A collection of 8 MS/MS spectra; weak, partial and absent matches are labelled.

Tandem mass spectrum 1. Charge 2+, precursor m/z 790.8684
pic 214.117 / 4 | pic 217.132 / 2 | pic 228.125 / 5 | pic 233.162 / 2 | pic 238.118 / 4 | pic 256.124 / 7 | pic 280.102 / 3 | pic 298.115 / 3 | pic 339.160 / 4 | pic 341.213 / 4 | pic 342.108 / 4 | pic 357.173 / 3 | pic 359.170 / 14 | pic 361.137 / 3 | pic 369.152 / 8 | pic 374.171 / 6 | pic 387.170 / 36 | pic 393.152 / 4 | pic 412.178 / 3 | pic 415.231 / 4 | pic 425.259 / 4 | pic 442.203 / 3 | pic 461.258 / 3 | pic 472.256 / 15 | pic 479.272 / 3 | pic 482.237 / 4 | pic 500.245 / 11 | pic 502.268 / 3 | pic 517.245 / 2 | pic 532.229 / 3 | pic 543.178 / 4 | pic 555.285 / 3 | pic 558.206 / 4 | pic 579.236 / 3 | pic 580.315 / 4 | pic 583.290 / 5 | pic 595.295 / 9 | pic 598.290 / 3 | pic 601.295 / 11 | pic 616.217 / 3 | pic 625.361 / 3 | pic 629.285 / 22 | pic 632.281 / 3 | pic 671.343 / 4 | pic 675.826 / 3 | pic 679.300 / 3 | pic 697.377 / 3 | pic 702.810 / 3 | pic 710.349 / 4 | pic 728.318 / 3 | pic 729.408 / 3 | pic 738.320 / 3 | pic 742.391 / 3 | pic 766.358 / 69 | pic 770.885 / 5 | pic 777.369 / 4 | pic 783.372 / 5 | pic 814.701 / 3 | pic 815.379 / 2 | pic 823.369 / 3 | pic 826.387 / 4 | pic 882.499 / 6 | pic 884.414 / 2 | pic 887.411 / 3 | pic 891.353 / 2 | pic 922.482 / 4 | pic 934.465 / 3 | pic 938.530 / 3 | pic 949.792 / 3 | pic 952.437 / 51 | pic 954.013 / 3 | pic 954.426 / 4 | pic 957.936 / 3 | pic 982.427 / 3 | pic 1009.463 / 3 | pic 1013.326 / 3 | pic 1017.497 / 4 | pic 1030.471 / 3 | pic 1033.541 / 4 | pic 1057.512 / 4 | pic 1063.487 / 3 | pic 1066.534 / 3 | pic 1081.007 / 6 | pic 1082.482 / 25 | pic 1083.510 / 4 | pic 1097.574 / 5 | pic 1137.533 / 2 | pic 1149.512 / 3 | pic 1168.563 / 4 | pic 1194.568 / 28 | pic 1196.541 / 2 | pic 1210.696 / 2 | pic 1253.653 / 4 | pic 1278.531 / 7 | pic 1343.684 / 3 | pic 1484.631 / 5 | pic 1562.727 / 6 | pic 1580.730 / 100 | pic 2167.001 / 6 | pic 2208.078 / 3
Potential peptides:
* PGTMIEWGNYWAR [0.99]
Formula: C73H101N19O19S
Protein: Protein NipSnap homolog 2 (Nipsnap2, O55126)
Measured neutral mass: 1579.722 Da
Explained peaks:
238.12: b3-H2O
256.12: b3
359.17: a4
369.15: b4-H2O
374.17: int. MIE
387.17: b4
472.26: a5
482.24: b5-H2O
500.25: b5
532.23: y8-H2O(2+)
595.30: y4
601.30: a6
629.29: b6
766.36: y6
815.38: b7
952.44: y7
1063.49: y8-H2O
1149.51: b10
1194.57: y9
1580.73: p

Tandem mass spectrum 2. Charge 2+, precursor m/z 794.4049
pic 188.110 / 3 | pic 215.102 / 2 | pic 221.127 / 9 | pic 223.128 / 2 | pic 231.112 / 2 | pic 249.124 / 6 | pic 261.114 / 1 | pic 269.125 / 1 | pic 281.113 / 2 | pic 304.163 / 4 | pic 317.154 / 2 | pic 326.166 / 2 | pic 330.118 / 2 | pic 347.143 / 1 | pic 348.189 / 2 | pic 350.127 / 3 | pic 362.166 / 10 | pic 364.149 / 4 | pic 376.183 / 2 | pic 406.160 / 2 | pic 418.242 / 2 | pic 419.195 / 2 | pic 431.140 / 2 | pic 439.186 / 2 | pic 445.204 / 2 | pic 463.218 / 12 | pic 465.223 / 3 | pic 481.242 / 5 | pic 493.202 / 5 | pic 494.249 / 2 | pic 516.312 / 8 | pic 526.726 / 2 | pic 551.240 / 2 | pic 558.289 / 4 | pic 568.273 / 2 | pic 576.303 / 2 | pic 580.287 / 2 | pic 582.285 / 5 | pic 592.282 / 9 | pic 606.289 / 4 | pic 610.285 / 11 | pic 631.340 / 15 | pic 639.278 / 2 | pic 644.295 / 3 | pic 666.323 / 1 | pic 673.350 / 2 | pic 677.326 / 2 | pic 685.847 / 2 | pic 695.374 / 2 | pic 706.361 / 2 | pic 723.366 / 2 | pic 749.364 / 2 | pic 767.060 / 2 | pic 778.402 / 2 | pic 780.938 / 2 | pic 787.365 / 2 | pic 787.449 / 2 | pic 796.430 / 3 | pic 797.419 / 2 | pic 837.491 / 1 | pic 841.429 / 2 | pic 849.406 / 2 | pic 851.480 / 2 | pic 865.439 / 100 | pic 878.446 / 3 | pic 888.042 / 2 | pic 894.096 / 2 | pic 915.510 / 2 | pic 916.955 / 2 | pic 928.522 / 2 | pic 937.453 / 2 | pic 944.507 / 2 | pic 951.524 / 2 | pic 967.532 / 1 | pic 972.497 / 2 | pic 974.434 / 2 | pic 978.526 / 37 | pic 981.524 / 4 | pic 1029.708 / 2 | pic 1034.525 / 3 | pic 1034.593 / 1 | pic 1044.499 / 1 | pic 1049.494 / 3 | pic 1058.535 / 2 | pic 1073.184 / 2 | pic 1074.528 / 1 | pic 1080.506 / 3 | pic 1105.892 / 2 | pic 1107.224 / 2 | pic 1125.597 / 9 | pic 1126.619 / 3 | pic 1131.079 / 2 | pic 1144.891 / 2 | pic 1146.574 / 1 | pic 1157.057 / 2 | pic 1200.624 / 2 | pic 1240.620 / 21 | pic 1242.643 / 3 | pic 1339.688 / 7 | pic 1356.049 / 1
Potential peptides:
* TFVDFIAYDVLER [0.99]
Formula: C75H110N16O22
Protein: Glutathione S-transferase Mu 7 (Gstm7, Q80W21)
Measured neutral mass: 1586.795 Da
Explained peaks:
215.10: int. VD
221.13: a2
231.11: b2-H2O
249.12: b2
304.16: y2
348.19: b3
376.18: int. DFI
445.20: b4-H2O
463.22: b4
516.31: y4
592.28: b5-H2O
610.29: b5
631.34: y5
695.37: a6
723.37: b6
865.44: y7
978.53: y8
1125.60: y9
1240.62: y10
1339.69: y11

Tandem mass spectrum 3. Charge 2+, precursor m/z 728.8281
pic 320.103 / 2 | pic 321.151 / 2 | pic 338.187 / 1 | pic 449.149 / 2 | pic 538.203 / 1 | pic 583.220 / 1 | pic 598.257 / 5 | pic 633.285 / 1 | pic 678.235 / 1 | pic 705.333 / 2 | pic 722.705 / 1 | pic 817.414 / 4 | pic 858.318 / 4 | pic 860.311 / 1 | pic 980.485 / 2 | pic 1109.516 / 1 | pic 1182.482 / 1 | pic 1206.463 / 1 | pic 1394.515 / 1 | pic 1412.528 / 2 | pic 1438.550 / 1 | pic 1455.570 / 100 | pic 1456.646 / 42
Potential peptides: none found
Measured neutral mass: 1455.642 Da

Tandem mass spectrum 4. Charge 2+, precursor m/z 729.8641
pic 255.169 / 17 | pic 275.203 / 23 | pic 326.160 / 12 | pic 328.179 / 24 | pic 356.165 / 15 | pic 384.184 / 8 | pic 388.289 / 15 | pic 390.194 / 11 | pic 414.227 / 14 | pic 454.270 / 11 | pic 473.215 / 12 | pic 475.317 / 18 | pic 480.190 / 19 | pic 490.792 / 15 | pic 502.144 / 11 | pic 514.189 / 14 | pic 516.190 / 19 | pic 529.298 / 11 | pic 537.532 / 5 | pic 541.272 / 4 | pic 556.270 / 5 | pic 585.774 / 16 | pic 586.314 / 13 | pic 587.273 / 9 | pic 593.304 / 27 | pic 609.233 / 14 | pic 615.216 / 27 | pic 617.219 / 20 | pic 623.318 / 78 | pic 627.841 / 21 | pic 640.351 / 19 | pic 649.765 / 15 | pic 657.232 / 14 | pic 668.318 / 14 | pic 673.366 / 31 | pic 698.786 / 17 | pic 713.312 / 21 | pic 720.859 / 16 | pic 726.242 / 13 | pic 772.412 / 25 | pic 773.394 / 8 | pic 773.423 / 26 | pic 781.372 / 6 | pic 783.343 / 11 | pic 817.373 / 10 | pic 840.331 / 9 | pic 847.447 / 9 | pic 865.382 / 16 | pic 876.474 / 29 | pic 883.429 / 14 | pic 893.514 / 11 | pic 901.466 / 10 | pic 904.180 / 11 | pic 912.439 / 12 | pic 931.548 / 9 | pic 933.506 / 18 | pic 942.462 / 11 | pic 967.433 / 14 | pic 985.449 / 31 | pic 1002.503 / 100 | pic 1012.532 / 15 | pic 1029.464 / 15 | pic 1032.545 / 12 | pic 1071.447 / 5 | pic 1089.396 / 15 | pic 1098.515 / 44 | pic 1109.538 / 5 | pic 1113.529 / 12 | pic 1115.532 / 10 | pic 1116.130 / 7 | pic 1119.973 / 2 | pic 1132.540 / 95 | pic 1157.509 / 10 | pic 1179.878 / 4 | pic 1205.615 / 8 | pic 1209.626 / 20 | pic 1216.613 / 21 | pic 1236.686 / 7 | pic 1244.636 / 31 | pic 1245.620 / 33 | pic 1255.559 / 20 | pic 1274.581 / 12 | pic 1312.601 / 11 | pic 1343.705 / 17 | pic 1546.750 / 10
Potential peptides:
* DVLETEC[Carbamidomethyl]HSLKK [0.99]
Formula: C61H103N17O22S
Protein: Sarcolemmal membrane-associated protein (Slmap, Q3URD3)
Measured neutral mass: 1457.714 Da
Explained peaks:
275.20: y2
388.29: y3
475.32: y4
720.86: p-H2O(2+)
772.41: y6
883.43: y7-H2O
901.47: y7
1002.50: y8
1071.45: b9
1113.53: y9-H2O
1244.64: y10
1312.60: b11
1343.71: y11

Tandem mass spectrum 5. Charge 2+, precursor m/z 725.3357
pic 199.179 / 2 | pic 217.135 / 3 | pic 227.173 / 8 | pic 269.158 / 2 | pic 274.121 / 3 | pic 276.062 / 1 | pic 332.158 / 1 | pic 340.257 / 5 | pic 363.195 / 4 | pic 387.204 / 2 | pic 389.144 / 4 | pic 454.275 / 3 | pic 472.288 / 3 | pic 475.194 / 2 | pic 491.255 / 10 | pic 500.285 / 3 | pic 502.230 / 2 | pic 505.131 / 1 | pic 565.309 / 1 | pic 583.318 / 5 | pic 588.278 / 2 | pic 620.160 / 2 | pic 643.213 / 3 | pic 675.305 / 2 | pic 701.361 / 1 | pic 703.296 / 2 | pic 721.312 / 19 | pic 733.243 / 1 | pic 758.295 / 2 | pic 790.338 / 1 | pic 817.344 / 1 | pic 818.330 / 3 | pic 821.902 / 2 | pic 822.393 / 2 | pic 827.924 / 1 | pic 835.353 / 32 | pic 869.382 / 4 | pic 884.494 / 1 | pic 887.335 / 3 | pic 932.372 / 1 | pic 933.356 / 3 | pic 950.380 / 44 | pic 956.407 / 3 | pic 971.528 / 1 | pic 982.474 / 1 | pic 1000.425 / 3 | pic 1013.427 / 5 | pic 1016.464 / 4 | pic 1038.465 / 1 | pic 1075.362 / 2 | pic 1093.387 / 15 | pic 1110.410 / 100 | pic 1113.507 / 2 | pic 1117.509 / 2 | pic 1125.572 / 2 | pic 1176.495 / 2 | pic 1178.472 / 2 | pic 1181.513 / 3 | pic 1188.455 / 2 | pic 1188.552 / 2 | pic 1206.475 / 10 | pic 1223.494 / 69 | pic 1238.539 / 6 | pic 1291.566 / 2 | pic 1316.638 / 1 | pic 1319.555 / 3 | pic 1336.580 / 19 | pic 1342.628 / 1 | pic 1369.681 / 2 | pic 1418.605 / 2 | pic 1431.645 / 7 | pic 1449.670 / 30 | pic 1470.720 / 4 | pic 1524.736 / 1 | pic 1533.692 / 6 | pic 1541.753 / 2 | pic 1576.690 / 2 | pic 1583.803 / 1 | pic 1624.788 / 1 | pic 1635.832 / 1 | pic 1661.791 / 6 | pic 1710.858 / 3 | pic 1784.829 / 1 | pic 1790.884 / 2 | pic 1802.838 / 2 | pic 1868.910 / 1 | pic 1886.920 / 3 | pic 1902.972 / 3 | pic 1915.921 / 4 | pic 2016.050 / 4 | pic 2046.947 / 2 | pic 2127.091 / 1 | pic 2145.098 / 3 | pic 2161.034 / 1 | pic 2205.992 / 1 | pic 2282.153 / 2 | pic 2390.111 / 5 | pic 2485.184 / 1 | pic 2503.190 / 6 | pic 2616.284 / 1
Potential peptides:
* ILIC[Carbamidomethyl]DNN[Deamidated]DQTSR [0.95]
Formula: C57H96N18O24S
Protein: CUB and zona pellucida-like domain-containing protein 1 (Cuzd1, P70412)
Measured neutral mass: 1448.657 Da
Explained peaks:
199.18: a2
227.17: b2
274.12: int. IC[Carbamidomethyl]
276.06: int. C[Carbamidomethyl]D
340.26: b3
363.20: y3
387.20: int. LIC[Carbamidomethyl]
491.26: y4
500.29: b4
502.23: int. LIC[Carbamidomethyl]D
505.13: int. C[Carbamidomethyl]DNN[Deamidated]
588.28: y5-H2O
703.30: y6-H2O
721.31: y6
817.34: y7-H2O
818.33: y7-NH3
835.35: y7
932.37: y8-H2O
933.36: y8-NH3
950.38: y8
1093.39: y9-NH3
1110.41: y9
1206.48: y10-NH3
1223.49: y10
1319.56: y11-NH3
1336.58: y11
1449.67: p

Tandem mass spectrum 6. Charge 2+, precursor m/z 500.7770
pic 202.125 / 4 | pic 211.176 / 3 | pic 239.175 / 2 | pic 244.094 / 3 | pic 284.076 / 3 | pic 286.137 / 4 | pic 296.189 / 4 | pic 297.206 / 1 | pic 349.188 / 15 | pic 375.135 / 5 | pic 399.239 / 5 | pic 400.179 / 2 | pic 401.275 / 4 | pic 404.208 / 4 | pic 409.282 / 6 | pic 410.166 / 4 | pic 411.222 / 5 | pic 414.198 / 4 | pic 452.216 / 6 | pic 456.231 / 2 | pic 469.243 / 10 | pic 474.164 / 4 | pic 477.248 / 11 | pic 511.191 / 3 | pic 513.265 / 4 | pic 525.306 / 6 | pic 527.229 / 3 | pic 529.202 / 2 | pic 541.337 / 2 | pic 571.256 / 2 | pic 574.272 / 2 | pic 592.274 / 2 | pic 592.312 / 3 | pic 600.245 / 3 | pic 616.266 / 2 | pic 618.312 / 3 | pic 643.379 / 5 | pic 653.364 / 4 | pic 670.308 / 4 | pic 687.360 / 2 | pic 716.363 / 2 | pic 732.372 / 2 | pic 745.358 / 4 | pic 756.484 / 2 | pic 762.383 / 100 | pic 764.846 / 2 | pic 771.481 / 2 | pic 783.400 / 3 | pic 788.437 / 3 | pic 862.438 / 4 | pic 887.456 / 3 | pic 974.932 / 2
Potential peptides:
* [Delta:H(2)C(2)]-IVGLDQMAK [0.80]
Measured neutral mass: 999.539 Da
Explained peaks:
239.18: b2
244.09: int. DQ
286.14: int. GLD
349.19: y3
375.14: int. DQM
409.28: b4
414.20: int. GLDQ
477.25: y4
574.27: y5-H2O
592.27: y5
687.36: y6-H2O
745.36: y7-NH3
762.38: y7
783.40: b7

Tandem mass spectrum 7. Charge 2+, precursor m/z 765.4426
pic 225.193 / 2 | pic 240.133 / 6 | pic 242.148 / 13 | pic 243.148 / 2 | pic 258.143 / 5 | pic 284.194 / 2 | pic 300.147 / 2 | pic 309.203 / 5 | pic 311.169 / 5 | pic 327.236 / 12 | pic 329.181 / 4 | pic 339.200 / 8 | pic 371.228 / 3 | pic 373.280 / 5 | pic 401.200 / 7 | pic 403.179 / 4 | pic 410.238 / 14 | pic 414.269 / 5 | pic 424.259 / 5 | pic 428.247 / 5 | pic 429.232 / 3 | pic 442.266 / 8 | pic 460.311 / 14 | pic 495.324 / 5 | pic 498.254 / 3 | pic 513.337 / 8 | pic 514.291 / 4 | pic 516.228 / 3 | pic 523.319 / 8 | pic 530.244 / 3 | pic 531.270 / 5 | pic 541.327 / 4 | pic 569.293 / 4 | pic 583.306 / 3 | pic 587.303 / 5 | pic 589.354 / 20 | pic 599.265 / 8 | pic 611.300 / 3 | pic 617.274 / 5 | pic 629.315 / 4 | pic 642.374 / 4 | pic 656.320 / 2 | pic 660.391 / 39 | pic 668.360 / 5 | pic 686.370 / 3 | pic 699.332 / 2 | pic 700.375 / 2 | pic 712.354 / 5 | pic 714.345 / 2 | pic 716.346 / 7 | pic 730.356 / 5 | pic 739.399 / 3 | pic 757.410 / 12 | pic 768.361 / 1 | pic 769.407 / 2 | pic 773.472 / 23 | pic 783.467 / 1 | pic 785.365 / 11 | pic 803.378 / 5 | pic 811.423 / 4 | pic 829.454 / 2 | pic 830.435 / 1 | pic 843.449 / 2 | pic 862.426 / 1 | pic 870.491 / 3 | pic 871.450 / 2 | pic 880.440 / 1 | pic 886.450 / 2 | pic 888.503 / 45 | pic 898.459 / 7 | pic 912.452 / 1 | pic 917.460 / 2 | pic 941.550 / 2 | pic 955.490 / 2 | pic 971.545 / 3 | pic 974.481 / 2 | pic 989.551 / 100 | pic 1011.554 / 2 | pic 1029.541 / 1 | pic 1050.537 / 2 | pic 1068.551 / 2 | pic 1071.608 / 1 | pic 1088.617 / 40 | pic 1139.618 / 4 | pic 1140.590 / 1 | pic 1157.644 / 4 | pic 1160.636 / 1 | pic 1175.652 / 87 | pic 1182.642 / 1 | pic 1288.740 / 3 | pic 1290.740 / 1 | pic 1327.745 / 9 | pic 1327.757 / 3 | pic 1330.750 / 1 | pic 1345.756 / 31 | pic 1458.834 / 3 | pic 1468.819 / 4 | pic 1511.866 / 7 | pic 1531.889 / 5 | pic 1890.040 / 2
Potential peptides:
* AIGLSVTDIAESILK [0.99]
Formula: C68H120N16O23
Protein: L-lactate dehydrogenase (Ldhal6b, Q8BVP2)
Measured neutral mass: 1528.871 Da
Explained peaks:
240.13: int. GLS-H2O
242.15: b3
258.14: int. GLS
284.19: int. IGL
371.23: int. IGLS
373.28: y3
401.20: int. TDIA
403.18: int. SVTD
414.27: a5
424.26: b5-H2O
429.23: int. VTDI
442.27: b5
460.31: y4
513.34: a6
523.32: b6-H2O
541.33: b6
589.35: y5
642.37: b7
660.39: y6
739.40: b8-H2O
757.41: b8
773.47: y7
870.49: b9
888.50: y8
971.55: y9-H2O
989.55: y9
1088.62: y10
1157.64: y11-H2O
1175.65: y11
1288.74: y12
1327.75: y13-H2O
1345.76: y13
1458.83: y14

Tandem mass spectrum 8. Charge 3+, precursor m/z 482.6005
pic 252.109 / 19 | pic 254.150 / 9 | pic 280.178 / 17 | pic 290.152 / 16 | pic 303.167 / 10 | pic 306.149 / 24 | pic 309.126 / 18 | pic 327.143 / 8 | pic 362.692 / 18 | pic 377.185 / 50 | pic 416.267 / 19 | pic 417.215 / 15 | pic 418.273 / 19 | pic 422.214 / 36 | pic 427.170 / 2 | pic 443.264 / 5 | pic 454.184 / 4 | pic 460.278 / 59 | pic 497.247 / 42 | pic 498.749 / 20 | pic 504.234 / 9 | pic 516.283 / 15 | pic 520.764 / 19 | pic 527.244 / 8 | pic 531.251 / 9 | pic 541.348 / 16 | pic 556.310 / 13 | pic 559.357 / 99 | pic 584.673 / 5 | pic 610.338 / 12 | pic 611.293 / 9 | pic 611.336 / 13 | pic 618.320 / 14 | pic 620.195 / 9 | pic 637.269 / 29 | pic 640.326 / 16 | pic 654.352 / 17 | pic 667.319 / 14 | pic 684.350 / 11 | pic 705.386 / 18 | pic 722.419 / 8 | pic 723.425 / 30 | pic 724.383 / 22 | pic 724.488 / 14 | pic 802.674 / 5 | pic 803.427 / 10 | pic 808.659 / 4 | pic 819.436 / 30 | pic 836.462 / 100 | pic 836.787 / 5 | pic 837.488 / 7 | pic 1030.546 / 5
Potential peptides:
* [Delta:H(2)C(2)]-LYLGHNYVTAIR [0.40]
Measured neutral mass: 1444.780 Da
Explained peaks:
280.18: y5(2+)
303.17: b2
362.69: b6(2+)
422.21: int. LGHN
443.26: y4-NH3
541.35: y5-H2O
559.36: y5
610.34: b5
705.39: y6-NH3
722.42: y6
724.38: b6
819.44: y7-NH3
836.46: y7
1030.55: y9

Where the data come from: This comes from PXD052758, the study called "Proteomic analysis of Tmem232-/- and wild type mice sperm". Organism(s): Mus musculus. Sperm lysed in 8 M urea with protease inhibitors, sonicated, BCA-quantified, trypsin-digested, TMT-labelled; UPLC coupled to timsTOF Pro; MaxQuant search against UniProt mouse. Cleaved with trypsin. Note that the instrument was timsTOF Pro. Fragment peaks have been charge-reduced to 1+ wherever their charge could be determined.